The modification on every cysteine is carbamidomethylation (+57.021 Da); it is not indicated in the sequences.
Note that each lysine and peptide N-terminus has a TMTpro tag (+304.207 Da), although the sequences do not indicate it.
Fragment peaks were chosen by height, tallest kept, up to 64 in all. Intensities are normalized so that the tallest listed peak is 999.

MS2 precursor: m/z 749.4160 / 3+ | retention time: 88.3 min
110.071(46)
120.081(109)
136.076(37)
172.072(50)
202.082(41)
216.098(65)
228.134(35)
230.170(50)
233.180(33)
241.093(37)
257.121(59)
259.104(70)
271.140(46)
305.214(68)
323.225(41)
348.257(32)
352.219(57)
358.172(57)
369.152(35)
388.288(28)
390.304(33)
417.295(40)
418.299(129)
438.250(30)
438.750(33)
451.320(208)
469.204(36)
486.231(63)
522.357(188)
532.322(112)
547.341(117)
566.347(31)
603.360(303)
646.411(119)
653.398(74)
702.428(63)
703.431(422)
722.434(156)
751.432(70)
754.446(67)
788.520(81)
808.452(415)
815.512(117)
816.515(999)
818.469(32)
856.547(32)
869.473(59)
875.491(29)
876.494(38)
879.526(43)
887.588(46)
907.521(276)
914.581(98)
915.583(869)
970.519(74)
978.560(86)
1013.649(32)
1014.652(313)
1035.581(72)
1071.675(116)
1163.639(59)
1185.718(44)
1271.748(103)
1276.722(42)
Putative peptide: LADFGVAGQLTDTMAK
Confidence: almost certain, 99%
Mods: only the fixed ones; Elemental formula: C87[13C]14H166N20[15N]4O30S; Bond coverage: 13 of 15; Observed mass: 2245.226 Da; Order taken from the database: A2-F4
Fragment matches:
Imm-F	120.081
int(GVA)	228.134
tag ion	305.214
a1	390.304
b1	418.299
y1	451.320
y2	522.357
y3	653.398
b4	751.432
y4	754.446
b5	808.452
y5	869.473
a6	879.526
b6	907.521
y6	970.519
b7	978.560
b8	1035.581
b9	1163.639
b10	1276.722

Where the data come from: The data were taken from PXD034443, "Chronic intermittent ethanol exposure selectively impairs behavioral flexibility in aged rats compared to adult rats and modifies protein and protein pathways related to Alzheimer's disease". Sample species: Rattus norvegicus. Sample conditions: material: hippocampus; time: aged (70 weeks old at start); tmt mix: ethanol gavage and water gavage rats; fraction: 9. Digestion protease: trypsin. These spectra were measured on Q Exactive HF.